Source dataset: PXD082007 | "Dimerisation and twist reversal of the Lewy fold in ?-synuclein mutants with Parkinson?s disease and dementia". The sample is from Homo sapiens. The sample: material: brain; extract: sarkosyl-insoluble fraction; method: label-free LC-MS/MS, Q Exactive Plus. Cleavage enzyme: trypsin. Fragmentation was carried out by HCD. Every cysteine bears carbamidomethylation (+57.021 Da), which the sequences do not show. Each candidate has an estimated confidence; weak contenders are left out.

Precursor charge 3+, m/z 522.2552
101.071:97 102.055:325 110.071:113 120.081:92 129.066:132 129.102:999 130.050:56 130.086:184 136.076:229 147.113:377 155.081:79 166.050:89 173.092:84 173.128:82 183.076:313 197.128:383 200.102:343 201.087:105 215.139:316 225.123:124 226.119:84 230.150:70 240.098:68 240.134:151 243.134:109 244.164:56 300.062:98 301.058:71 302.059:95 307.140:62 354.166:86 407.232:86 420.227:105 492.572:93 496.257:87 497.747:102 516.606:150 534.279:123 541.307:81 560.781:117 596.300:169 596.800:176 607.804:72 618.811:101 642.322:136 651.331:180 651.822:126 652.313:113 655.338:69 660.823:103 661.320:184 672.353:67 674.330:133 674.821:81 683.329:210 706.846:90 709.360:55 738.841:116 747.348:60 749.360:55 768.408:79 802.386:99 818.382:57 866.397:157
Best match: AQELEKTQDDLM[Oxidation]K
Estimated probability: 0.99
PTMs: oxidation on M12
Chemical formula: C64H109N17O26S
Calculated monoisotopic mass: 1563.7450 Da
Explained intensity: 43%
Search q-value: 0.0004
Source protein: Band 4.1-like protein 3 (EPB41L3, Q9Y2J2)
Position in protein: 718-730
Order taken from the database: A1-Q2, L4-E5, T7-D10, L11-M12
Marked peaks: 101.071 -> imm(Q), 102.055 -> imm(E), 129.102 -> y1-H2O+, 130.086 -> y1-NH3+, 147.113 -> y1+, 183.076 -> b2-NH3+, 200.102 -> b2+, 230.150 -> y2-CH4SO+, 407.232 -> y3+, 497.747 -> y8++, 618.811 -> y10++, 651.331 -> y11-CH4SO++, 674.330 -> y11-H2O++, 674.821 -> y11-NH3++, 683.329 -> y11++, 738.841 -> y12-NH3++, 866.397 -> y7+